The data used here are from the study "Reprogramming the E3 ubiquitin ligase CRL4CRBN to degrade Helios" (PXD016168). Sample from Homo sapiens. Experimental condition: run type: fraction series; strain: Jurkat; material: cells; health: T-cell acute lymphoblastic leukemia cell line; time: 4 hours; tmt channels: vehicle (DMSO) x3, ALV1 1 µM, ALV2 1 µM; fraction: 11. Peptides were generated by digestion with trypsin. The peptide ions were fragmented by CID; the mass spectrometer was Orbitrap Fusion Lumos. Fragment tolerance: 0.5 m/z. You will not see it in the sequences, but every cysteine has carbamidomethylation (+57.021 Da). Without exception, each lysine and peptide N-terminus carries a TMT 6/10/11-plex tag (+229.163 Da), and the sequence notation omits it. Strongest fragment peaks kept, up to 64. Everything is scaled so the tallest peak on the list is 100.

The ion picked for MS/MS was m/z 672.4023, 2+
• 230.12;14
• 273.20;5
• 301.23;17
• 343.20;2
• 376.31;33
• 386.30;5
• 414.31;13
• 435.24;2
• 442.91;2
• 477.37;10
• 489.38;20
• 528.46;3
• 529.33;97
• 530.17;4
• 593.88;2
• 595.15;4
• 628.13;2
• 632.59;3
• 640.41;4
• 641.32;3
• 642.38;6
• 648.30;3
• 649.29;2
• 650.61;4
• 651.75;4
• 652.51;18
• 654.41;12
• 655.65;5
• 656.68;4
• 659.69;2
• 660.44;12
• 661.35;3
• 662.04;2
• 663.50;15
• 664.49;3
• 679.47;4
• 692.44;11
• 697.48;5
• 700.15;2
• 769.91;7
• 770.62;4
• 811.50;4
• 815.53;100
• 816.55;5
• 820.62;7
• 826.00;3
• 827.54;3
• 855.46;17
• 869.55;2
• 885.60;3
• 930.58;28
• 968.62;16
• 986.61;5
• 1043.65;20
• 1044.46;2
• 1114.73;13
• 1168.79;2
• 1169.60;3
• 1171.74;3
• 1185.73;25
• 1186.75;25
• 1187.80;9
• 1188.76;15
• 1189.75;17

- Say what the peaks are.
  y4 815.53
b3 529.33
y1 376.31
y5 930.58
y2 489.38
y6 1043.65
y3 652.51
b5 855.46
b1 301.23
b6 968.62
prec-H2O++ 663.50
b2 414.31
b4 692.44
a1 273.20
y4 M+1 816.55
a2 386.30
b3 M+1 530.17
a5 827.54
y6 M+1 1044.46

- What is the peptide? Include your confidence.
  AIDYYLK
Confidence: 0.99

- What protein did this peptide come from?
  Erythroid differentiation-related factor 1 (EDRF1, Q3B7T1), residues 939 to 945.

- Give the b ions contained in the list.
  b1, b2, b3, b4, b5 and b6.

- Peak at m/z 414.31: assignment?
  m/z 414.31 corresponds to b2, i.e. the first 2 residues (AI), charge 1+.

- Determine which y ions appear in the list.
  y1, y2, y3, y4, y5 and y6.